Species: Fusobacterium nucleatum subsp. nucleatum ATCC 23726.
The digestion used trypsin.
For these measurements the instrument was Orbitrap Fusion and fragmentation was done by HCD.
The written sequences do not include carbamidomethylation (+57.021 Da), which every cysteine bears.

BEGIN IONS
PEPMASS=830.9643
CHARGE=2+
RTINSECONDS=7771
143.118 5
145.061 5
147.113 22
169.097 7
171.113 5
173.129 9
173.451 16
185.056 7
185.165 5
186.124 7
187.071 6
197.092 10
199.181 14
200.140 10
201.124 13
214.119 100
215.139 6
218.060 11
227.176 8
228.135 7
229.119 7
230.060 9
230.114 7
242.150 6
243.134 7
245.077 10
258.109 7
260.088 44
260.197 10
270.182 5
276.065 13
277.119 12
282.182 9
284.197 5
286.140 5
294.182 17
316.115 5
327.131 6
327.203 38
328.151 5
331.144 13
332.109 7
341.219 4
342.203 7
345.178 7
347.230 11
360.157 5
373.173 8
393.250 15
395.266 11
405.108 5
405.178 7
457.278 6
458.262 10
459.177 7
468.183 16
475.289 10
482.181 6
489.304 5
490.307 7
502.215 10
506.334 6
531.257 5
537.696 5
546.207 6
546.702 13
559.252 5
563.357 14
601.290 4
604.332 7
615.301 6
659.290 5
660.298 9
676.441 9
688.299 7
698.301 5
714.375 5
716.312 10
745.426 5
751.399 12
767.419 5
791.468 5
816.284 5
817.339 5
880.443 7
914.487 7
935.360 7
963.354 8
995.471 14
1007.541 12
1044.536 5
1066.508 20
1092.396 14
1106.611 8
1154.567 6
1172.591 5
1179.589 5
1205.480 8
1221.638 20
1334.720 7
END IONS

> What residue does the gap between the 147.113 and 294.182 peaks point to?
A residue mass of 147.068, that of phenylalanine (F), matches the observed gap of 147.069.

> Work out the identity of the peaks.
147.113 (y1 +K), 294.182 (y2 +F), 393.250 (y3 +V), 506.334 (y4 +I), 563.357 (y5 +G), 676.441 (y6 +I), 791.468 (y7 +D), 1007.541 (y9 +TD), 1106.611 (y10 +V), 1221.638 (y11 +D), 1334.720 (y12 +I), 214.119 (b2 +VN), 327.203 (b3 +L), 489.304 (y4-NH3), 197.092 (b2-NH3), 186.124 (a2), 270.182 (int GIV), 284.197 (int IGI), 286.140 (int DIG), 332.109 (int TDD), 341.219 (int NLI), 342.203 (int LID)

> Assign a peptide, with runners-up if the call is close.
- VNLIDVTDDIGIVFK: confident

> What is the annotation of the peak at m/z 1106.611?
The ion y10 accounts for m/z 1106.611: the last 10 residues (VTDDIGIVFK), charge 1+.

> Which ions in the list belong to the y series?
y1, y2, y3, y4, y5, y6, y7, y9, y10, y11 and y12.

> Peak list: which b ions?
b2 and b3.